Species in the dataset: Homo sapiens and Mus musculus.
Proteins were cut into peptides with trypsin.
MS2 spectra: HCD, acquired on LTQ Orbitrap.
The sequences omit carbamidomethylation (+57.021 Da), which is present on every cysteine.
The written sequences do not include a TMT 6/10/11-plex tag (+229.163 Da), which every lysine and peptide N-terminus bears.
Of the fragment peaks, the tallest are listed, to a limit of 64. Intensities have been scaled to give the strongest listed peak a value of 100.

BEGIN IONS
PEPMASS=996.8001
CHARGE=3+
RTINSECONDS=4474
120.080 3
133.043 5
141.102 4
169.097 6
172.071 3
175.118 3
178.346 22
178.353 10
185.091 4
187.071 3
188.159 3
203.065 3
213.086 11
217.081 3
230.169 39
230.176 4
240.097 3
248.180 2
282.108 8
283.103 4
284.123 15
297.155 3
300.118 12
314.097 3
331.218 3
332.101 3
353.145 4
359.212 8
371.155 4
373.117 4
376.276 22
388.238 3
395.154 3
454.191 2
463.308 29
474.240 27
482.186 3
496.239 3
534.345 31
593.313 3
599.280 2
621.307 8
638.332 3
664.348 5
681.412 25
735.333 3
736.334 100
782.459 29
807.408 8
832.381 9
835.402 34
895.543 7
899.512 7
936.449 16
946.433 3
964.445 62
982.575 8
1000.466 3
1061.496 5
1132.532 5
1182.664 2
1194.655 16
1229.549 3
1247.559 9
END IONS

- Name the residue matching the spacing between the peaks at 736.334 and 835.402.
  Observed 99.068, residue mass 99.068, matched to valine (V).

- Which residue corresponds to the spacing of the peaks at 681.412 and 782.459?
  Delta = 101.047; match: threonine (T) (residue mass 101.048).

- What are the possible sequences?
  EDFDVEPADSEGNCPDSLTFASK
Confidence: confident
Close rivals: none found

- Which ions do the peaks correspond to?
  120.08 (immonium F), 133.04 (immonium C(cam)), 141.10 (internal PA-CO), 169.10 (internal PA), 172.07 (internal GN), 185.09 (internal PD-CO), 187.07 (internal AD), 203.07 (internal DS), 213.09 (internal PD), 217.08 (internal SE), 230.17 (cleaved tag), 282.11 (internal PDS-H2O), 284.12 (internal PAD), 300.12 (internal PDS), 331.22 (a1), 332.10 (internal GNC), 359.21 (b1), 371.16 (internal PADS), 373.12 (internal CPD), 376.28 (y1), 463.31 (y2), 474.24 (b2), 534.35 (y3), 593.31 (a3), 621.31 (b3), 681.41 (y4), 736.33 (b4), 782.46 (y5), 807.41 (a5), 835.40 (b5), 895.54 (y6), 936.45 (a6), 946.43 (b6-H2O), 964.45 (b6), 982.58 (y7), 1061.50 (b7), 1132.53 (b8), 1194.66 (y9), 1229.55 (b9-H2O), 1247.56 (b9)

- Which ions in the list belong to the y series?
  y1, y2, y3, y4, y5, y6, y7 and y9.